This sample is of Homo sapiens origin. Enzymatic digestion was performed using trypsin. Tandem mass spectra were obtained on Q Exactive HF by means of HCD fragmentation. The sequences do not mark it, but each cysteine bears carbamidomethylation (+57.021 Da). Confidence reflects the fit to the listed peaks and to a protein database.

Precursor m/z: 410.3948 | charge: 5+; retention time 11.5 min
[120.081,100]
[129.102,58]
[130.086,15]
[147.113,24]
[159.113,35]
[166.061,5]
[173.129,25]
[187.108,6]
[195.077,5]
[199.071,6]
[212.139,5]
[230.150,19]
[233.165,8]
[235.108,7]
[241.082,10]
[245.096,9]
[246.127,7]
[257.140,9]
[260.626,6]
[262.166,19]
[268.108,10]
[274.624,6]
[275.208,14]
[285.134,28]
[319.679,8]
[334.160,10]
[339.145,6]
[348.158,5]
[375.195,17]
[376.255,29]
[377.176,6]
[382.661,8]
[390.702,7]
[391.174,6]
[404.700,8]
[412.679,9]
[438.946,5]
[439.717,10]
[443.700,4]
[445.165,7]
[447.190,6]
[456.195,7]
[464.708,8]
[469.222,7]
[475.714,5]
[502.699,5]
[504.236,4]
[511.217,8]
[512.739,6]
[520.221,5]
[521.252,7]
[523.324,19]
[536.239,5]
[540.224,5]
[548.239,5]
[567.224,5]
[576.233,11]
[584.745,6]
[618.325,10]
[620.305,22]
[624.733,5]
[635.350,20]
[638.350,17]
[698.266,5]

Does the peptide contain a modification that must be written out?
Nope.

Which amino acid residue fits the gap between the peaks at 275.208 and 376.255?
Delta = 101.047; match: threonine (T) (residue mass 101.048).

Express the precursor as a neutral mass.
The value is 2046.938 Da, the product of (m/z − 1.00728) and 5.

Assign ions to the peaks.
120.08 (imm(F)) | 129.10 (y1-H2O) | 130.09 (y1-NH3) | 147.11 (y1) | 233.17 (a2) | 262.17 (y4^2+) | 275.21 (y2) | 319.68 (y5^2+) | 375.20 (y6-H2O^2+) | 376.26 (y3) | 404.70 (b6^2+) | 439.72 (y7-H2O^2+) | 445.17 (internal FHC) | 469.22 (b7^2+) | 504.24 (y8-NH3^2+) | 512.74 (b8^2+) | 523.32 (y4) | 540.22 (internal CLHE) | 548.24 (internal HCLH) | 638.35 (y5)

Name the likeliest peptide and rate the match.
LFHCLHESQEEDFTKK, good, 90%

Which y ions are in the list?
y1, y2, y3, y4 and y5.